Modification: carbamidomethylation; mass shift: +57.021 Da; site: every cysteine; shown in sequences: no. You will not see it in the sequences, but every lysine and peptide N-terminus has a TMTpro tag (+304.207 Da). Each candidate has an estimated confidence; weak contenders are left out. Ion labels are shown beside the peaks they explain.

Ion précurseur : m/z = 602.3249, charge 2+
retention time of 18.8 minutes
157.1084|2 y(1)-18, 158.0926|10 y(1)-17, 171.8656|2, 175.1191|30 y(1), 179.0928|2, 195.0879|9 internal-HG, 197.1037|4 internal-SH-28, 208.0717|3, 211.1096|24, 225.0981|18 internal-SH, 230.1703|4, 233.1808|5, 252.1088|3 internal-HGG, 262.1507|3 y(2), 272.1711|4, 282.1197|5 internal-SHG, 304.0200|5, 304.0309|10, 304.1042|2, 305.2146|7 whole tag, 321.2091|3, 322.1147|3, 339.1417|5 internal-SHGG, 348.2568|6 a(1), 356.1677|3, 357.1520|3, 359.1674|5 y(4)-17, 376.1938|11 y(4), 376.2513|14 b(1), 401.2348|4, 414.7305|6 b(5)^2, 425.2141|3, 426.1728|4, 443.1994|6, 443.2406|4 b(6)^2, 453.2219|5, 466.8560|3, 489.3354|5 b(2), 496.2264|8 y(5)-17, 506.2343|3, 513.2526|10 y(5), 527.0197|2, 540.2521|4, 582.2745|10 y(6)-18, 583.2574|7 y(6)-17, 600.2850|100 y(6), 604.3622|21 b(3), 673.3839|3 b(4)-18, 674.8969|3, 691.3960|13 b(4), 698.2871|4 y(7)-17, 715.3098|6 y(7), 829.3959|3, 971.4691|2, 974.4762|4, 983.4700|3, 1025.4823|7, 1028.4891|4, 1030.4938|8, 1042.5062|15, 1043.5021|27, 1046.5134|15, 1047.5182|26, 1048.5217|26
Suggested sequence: ALDSHGGSR
Conf.: confident, 99%
Modified residues: only the fixed ones; Molecular formula: C43[13C]7H83N15[15N]2O17; Calculated mass: 1202.6328 Da; Intensity explained: 57%; Cleavages seen: 8 of 8; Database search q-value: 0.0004; Protein match: Asialoglycoprotein receptor 2 (Asgr2, P08290); Organism: Rattus norvegicus; Neutral mass: 1202.635 Da; Order not shown by the fragments: none

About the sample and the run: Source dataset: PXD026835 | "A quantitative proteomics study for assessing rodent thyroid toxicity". Organism(s): Rattus norvegicus. Experimental condition: strain: Wistar (RjHan:WI), male; material: liver; fraction: 2. Cleavage enzyme: trypsin. Fragmentation: HCD; instrument: Q Exactive HF.